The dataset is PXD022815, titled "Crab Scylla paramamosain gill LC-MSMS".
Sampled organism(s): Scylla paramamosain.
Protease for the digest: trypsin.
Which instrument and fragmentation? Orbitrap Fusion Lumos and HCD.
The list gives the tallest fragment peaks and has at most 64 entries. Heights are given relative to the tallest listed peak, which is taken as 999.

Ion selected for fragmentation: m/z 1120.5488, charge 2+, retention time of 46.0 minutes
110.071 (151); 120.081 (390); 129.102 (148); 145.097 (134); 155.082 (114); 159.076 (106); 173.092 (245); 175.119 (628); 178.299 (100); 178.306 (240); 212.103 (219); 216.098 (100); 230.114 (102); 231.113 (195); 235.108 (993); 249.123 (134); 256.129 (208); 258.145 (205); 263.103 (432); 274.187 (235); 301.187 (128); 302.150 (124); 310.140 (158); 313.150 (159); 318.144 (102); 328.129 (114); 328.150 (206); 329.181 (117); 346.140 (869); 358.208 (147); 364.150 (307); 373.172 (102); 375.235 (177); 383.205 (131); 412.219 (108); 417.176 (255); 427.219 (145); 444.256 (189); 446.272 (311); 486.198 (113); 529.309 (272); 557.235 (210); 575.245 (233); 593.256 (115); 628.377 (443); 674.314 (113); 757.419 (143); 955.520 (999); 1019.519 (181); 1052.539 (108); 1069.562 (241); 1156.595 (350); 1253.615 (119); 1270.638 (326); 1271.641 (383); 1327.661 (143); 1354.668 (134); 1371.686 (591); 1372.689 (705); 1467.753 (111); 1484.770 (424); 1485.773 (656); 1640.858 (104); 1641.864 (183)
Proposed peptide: DFTATGVITNSNPTEVM[+15.9949]ATVR
Probability correct: 0.90
Formula: C94H154N26O35S
Mass error: +1.8 ppm
Explained intensity: 77%
Cleavages seen: 8 of 20
Source protein: Tyrosinase copper-binding domain-containing protein (O3P69_015327, A0AAW0T3R8)
Species: Scylla paramamosain
Order not shown by the fragments: D1-F2, A4-G6, V7-N12, P13-M17
Annotated peaks: 175.12 (y1), 274.19 (y2), 375.24 (y3), 446.27 (y4), 1019.52 (y9), 263.10 (b2), 364.15 (b3), 593.26 (b6), 358.21 (y3-NH3), 529.31 (y5-CH4SO), 628.38 (y6-CH4SO), 757.42 (y7-CH4SO), 955.52 (y9-CH4SO), 1069.56 (y10-CH4SO), 1156.60 (y11-CH4SO), 1270.64 (y12-CH4SO), 1371.69 (y13-CH4SO), 1484.77 (y14-CH4SO), 1640.86 (y16-CH4SO), 346.14 (b3-H2O), 417.18 (b4-H2O), 575.25 (b6-H2O), 674.31 (b7-H2O), 235.11 (a2), 212.10 (ATG-H2O internal), 230.11 (ATG internal), 258.15 (TGV internal), 310.14 (PTE-H2O internal), 313.15 (NPT internal), 328.15 (PTE internal), 329.18 (ITN internal), 427.22 (PTEV internal), 120.08 (imm F), 1271.64 (y12-CH4SO 13C), 1372.69 (y13-CH4SO 13C), 1485.77 (y14-CH4SO 13C), 1641.86 (y16-CH4SO 13C)